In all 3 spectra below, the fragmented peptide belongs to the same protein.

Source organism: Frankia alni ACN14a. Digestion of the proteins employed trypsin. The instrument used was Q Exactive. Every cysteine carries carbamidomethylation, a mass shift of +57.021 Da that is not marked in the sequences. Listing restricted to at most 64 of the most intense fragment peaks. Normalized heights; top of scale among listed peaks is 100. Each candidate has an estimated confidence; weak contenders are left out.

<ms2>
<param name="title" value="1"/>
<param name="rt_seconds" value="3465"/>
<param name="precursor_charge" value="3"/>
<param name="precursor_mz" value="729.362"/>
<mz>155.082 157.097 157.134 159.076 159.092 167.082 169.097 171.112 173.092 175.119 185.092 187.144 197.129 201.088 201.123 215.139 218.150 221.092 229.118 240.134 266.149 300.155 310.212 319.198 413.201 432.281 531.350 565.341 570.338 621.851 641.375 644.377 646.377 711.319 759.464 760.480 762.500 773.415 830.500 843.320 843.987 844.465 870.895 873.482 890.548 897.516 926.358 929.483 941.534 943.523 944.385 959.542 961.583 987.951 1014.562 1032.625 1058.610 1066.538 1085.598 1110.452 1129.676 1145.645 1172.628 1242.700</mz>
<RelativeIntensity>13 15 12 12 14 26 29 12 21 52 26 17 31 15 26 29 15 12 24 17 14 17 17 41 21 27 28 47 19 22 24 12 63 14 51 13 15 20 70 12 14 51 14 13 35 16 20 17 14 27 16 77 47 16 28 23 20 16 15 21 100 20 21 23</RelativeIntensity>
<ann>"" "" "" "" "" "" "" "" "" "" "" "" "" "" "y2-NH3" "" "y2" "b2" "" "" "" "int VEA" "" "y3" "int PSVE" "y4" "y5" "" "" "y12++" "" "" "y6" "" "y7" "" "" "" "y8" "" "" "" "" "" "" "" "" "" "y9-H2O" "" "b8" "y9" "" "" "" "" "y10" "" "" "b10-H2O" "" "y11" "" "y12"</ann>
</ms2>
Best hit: YGFCSVETPSVEALDVLTAK
Match confidence: 99%

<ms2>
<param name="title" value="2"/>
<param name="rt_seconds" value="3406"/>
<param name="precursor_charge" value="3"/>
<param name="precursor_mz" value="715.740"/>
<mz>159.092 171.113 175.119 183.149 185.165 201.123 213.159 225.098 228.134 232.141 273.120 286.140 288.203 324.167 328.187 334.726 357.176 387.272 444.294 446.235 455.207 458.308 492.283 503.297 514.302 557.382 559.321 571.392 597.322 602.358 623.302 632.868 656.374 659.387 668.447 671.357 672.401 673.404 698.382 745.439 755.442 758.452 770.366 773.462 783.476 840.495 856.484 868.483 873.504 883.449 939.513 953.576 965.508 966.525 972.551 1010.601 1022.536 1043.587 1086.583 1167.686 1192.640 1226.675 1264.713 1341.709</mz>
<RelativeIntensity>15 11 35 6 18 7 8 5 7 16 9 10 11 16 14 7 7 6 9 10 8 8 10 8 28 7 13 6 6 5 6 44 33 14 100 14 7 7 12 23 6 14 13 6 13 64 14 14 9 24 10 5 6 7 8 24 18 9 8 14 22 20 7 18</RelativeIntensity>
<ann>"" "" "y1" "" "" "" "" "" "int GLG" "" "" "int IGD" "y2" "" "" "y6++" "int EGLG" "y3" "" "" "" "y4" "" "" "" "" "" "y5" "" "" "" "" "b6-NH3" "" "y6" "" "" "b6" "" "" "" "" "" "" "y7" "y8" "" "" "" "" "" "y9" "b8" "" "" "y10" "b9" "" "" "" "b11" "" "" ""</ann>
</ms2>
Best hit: KVLQGFYEGLGIGDPLAVIR
Match confidence: 99%
Further peaks fit a co-eluting peptide: VIDLYSVKPVDAATLLEAAR (3+, m/z 715.40): b2 213.159, b3 328.187, y4 446.235, y5 559.321, y6 672.401, y12 1226.675

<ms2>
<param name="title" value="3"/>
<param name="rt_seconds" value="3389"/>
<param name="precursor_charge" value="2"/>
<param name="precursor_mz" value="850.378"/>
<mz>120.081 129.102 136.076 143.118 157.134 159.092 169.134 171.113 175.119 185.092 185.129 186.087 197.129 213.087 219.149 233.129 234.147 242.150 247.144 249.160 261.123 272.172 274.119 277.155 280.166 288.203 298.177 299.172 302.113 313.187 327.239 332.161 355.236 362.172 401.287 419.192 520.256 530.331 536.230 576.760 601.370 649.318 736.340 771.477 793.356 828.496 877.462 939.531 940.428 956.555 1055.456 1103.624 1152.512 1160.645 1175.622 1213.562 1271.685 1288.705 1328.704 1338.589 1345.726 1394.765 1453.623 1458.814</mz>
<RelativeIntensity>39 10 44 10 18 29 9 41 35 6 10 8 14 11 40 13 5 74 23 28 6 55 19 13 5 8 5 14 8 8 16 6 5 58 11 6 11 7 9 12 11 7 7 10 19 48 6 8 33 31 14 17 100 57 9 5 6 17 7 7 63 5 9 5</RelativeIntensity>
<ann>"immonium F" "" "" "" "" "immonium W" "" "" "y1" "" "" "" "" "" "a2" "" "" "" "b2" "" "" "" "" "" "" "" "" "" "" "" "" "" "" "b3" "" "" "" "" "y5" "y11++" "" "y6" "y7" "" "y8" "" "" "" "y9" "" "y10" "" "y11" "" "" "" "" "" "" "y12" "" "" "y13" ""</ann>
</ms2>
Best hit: FVDWPDFGSICSGGR
Match confidence: 99%
Further peaks fit a co-eluting peptide: VAAIGQGFQGGLAELIR (2+, m/z 850.48): b2 171.113, b3 242.150, y2 288.203, b4 355.236, y3 401.287, y4 530.331, y5 601.370, y7 771.477, y8 828.496, y9 956.555, y10 1103.624, y11 1160.645, y12 1288.705, y13 1345.726, y14 1458.814

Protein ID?
Histidine--tRNA ligase (hisS, Q0RDU0).

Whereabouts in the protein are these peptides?
YGFCSVETPSVEALDVLTAK (40-59), KVLQGFYEGLGIGDPLAVIR (175-194), FVDWPDFGSICSGGR (296-310).

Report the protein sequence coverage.
Covered residues: 55/440 (12%).